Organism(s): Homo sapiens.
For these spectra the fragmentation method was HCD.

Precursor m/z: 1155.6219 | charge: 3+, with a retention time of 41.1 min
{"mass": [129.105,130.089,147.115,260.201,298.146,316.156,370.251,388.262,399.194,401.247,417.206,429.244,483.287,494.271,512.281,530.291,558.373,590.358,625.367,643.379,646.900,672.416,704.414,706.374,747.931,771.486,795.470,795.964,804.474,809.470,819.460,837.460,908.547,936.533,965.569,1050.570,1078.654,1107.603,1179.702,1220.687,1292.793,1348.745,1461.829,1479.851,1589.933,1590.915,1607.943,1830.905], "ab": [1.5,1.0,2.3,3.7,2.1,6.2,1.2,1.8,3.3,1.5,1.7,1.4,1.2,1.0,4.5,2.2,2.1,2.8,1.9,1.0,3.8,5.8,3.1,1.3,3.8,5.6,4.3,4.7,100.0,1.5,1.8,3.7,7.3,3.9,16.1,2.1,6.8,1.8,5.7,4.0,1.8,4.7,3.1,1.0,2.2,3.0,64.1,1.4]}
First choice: [Carbamyl]-HRNC[Carbamidomethyl]SFSIIYPVVIKISDLTLGHVNGLQLK - highly likely, 90%
Elemental formula: C156H254N44O43S
Calculated mass: 3463.8762 Da
Error: -9.3 ppm
Cleavages seen: 14 of 29
Neutral mass: 3463.844 Da
Order not shown by the fragments: H1-K15, G26-L27
Fragment ions:
ion	m/z
y15²⁺	804.474
y15	1607.943
y9	965.569
y8	908.547
y10	1078.654
int ISD	316.156
y6	672.416
y11	1179.702
y7	771.486
y15-NH3²⁺	795.964
y15-H2O²⁺	795.470
y12²⁺	646.900
y14²⁺	747.931
y2	260.201
y13²⁺	704.414
y15-NH3	1590.915
y11²⁺	590.358
y1	147.115
y15-H2O	1589.933
int ISD-H2O	298.146
y5	558.373
y12	1292.793
y3	388.262
int SDLT	417.206
y1-H2O	129.105
int ISDL	429.244
y3-H2O	370.251
y9²⁺	483.287
y1-NH3	130.089